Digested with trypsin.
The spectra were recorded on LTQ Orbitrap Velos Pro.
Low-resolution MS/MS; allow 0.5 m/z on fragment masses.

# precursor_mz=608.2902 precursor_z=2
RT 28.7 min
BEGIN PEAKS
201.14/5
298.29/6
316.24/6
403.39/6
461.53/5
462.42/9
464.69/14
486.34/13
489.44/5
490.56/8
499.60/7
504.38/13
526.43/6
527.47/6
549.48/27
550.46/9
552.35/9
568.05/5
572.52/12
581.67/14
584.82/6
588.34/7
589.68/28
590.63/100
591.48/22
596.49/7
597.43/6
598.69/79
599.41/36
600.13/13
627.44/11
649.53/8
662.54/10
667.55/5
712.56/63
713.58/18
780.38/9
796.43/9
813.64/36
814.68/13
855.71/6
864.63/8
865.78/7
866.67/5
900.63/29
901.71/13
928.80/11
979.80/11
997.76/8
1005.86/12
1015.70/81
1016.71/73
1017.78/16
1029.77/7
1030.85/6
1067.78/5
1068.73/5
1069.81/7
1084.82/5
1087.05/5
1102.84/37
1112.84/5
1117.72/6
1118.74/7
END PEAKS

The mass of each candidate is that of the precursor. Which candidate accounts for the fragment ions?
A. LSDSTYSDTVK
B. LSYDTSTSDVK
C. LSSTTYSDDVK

A
The b and y ion matches total 13 for A, 7 for B and 8 for C.

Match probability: 99%
Fragment assignments:
1015.70 y9
712.56 y6
1102.84 y10
813.64 y7
599.41 parent-H2O++
900.63 y8
549.48 y5
713.58 y6 isotope
814.68 y7 isotope
486.34 b5-H2O
901.71 y8 isotope
504.38 b5
550.46 y5 isotope
462.42 y4
649.53 b6-H2O
316.24 b3
298.29 b3-H2O
403.39 b4
667.55 b6